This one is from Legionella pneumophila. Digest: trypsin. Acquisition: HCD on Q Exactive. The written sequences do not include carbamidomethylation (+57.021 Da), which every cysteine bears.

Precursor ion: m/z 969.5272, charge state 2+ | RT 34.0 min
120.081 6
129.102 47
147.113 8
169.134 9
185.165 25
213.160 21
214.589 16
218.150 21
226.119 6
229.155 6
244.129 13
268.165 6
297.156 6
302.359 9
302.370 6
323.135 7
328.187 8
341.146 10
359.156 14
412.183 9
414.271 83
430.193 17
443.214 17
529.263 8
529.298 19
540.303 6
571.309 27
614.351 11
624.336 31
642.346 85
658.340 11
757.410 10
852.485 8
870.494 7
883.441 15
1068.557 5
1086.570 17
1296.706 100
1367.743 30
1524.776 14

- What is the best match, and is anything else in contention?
  IVDDKAPISELVEDPVAK (prob. 0.99)

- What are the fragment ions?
  129.102 y(1)-H2O, 147.113 y(1), 185.165 a(2), 213.160 b(2), 218.150 y(2), 244.129 int(DK), 268.165 int(PVA), 328.187 b(3), 359.156 int(DDK), 414.271 y(4), 430.193 int(DDKA), 443.214 b(4), 529.298 y(5), 540.303 int(PISEL), 571.309 b(5), 614.351 a(6), 624.336 b(6)-H2O, 642.346 b(6), 658.340 y(6), 757.410 y(7), 852.485 b(8), 870.494 y(8), 1068.557 b(10), 1086.570 y(10), 1296.706 y(12), 1367.743 y(13), 1524.776 b(14)

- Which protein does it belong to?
  Bifunctional protein PutA (putA, A0AAN5Q153), residues 489 to 506.

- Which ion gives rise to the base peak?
  Peak m/z 1296.706 -> y(12): the last 12 residues (PISELVEDPVAK), charge 1+.

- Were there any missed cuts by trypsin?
  1 altogether: after K5.